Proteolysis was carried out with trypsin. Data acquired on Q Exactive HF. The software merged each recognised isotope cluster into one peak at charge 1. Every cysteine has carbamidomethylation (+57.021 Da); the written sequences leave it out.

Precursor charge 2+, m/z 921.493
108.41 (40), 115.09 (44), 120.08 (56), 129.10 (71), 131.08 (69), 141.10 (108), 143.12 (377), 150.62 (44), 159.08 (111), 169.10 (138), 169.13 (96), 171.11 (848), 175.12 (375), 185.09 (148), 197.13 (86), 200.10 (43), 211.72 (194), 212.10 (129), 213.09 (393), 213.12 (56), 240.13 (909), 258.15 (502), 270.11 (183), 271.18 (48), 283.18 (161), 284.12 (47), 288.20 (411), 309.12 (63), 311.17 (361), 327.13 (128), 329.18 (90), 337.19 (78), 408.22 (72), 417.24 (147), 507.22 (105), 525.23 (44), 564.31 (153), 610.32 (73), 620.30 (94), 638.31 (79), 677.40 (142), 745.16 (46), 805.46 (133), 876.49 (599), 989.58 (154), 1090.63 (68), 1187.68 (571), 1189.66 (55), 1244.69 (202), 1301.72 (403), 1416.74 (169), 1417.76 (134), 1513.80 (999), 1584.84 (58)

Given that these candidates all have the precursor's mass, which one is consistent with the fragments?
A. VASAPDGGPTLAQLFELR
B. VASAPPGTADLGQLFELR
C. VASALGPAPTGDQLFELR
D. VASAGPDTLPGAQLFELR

(A)
For the b and y ions, the match counts are 18 for A, 12 for B, 11 for C and 13 for D.

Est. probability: 99%
Peak labels:
120.08,Imm-F
131.08,int. AS-CO
141.10,int. AP-CO
143.12,a2
159.08,int. AS
169.10,int. AP
171.11,b2
175.12,y1
185.09,int. PD-CO
200.10,int. AQ
212.10,int. GGP
213.09,int. PD
240.13,b3-H2O
258.15,b3
270.11,int. PDG
271.18,y2-NH3
284.12,int. APD
288.20,y2
311.17,b4-H2O
327.13,int. PDGG
329.18,b4
408.22,b5-H2O
417.24,y3
525.23,int. PDGGPT
564.31,y4
677.40,y5
805.46,y6
876.49,y7
989.58,y8
1090.63,y9
1187.68,y10
1244.69,y11
1301.72,y12
1416.74,y13
1513.80,y14
1584.84,y15